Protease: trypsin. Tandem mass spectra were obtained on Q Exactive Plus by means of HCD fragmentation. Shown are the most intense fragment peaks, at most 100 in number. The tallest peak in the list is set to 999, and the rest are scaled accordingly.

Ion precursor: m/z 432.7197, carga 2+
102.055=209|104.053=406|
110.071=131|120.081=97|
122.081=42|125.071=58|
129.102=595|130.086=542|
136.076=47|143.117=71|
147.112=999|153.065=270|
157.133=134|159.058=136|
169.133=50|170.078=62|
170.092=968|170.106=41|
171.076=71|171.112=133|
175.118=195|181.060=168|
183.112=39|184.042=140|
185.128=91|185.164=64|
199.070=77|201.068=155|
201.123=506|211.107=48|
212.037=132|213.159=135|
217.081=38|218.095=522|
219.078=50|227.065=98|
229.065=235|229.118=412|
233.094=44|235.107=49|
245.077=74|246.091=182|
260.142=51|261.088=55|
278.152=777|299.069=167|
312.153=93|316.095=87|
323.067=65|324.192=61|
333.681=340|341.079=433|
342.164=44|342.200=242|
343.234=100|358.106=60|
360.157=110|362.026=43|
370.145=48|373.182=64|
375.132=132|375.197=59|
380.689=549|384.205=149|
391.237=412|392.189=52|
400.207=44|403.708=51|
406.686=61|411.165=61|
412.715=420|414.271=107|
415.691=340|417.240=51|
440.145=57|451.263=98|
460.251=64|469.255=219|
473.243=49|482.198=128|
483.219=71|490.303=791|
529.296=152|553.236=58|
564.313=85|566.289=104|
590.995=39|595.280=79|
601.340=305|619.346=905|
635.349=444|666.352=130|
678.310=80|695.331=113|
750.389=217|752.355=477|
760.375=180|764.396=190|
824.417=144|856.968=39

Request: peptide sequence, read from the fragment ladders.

The neutral mass is 863.425 Da for the 2+ precursor at m/z 432.7197.

y series | from C-terminus | start H2O + H+ (19.018):
y1 147.112: +128.094 = K
y2 278.152: +131.040 = M
y3 391.237: +113.085 = L/I
y4 490.303: +99.066 = V
y5 619.346: +129.043 = E
y6 750.389: +131.043 = M
Remainder from the last y ion to MH+: 114.04 = N

b ladder, read from the N-terminal end, beginning with a proton (1.007):
b2 246.091: +245.084 = a gap that may be M + N (this step gives no order)
b3 375.132: +129.041 = E

The match is NMEVLMK (calculated mass 863.424 Da). These steps cannot tell L from I.

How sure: high
Ion assignments:
102.055 → Imm-E
104.053 → Imm-M
129.102 → y1-H2O
130.086 → y1-NH3
147.112 → y1
218.095 → a2
229.065 → b2-NH3
246.091 → b2
260.142 → y2-H2O
278.152 → y2
324.192 → int. EVL-H2O
342.200 → int. EVL
358.106 → b3-NH3
360.157 → int. MEV
375.132 → b3
391.237 → y3
473.243 → int. MEVL
490.303 → y4
601.340 → y5-H2O
619.346 → y5
750.389 → y6
Probable second peptide in the scan: LGEDYLR/2 at m/z 433.22, with b2 171.112, y1 175.118, y3 451.263, y4 566.289, y5 695.331, y6 752.355